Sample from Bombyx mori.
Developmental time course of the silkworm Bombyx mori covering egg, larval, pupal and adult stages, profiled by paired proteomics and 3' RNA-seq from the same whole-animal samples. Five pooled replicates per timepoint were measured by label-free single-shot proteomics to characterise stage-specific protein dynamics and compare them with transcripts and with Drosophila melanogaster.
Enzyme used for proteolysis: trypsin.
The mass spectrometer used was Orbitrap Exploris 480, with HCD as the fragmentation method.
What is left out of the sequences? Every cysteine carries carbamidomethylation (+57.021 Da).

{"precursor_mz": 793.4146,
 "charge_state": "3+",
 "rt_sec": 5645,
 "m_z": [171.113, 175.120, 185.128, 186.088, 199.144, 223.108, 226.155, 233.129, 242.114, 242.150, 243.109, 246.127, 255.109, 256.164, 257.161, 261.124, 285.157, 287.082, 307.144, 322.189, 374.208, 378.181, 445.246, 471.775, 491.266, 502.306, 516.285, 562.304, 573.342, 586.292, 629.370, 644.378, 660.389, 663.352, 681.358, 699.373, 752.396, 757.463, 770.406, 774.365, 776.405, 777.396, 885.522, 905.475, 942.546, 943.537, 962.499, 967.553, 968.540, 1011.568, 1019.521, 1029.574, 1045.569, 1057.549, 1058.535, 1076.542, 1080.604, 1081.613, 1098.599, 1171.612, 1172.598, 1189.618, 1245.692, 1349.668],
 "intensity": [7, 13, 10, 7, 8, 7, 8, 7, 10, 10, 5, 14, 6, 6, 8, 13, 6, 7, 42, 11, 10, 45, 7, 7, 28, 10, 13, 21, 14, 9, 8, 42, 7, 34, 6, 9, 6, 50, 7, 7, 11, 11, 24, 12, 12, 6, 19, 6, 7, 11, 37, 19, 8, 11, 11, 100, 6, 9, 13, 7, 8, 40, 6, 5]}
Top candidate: KPYIAAIQGSCLGGGLETALACK (99%)
Mods: only the fixed ones
Elemental formula: C103H172N28O32S2
Precursor error: +3.6 ppm
Share of listed intensity explained: 74%
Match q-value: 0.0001
Taxon: Bombyx mori
Observed mass: 2377.222 Da
Peak annotations: 171.11 internal LG, 185.13 internal IA, 186.09 internal QG, 226.16 b2, 233.13 internal PY-CO, 242.15 internal IQ, 256.16 internal IAA, 261.12 internal PY, 285.16 internal LGGG, 307.14 y2, 374.21 internal PYI, 378.18 y3, 445.25 internal PYIA, 471.78 b9^2, 491.27 y4, 502.31 b4, 516.29 internal PYIAA, 562.30 y5, 573.34 b5, 629.37 internal PYIAAI, 644.38 b6, 663.35 y6, 757.46 b7, 885.52 b8, 905.48 y8, 942.55 b9, 962.50 y9, 1011.57 b10-H2O, 1019.52 y10, 1029.57 b10, 1058.54 y11-H2O, 1076.54 y11, 1189.62 b11, 1349.67 y13